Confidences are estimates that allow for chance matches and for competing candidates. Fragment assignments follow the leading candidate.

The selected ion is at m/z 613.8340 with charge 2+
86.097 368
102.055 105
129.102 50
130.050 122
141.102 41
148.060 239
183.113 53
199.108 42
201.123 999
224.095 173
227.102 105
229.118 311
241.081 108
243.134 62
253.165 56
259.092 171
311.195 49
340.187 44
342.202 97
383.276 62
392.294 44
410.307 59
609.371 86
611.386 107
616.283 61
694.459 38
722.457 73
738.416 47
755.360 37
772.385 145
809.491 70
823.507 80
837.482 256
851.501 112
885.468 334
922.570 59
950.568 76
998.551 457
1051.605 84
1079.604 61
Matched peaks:
mz,ion
148.060,y1+ +E
616.283,y5+
772.385,y6+ +R
885.468,y7+ +L
998.551,y8+ +L
229.118,b2+ +DI
342.202,b3+ +L
611.386,b5+ +LR
837.482,b7+ +PE
950.568,b8+ +L
1079.604,b9+ +E
130.050,y1-H2O+
259.092,y2-H2O+
755.360,y6-NH3+
201.123,a2+
809.491,a7+
922.570,a8+
199.108,int PE-CO
227.102,int PE
243.134,int EL
340.187,int PEL
383.276,int LLR
86.097,immonium L/I
102.055,immonium E
Top hit: DILLRPELEE (99%)
PTMs: none
Molecular formula: C54H91N13O19
Calculated mass: 1225.6554 Da
Explained intensity: 79%
Backbone bonds with an ion: 7 of 9
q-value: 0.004
Source protein: NADH-cytochrome b5 reductase 3 (Cyb5r3, Q9DCN2)
Location: 215-224
Taxon: Mus musculus
Residues the ladder does not order: D1-I2, P6-E7

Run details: The material is from Mus musculus. The protease here was trypsin. These spectra were measured on Q Exactive HF.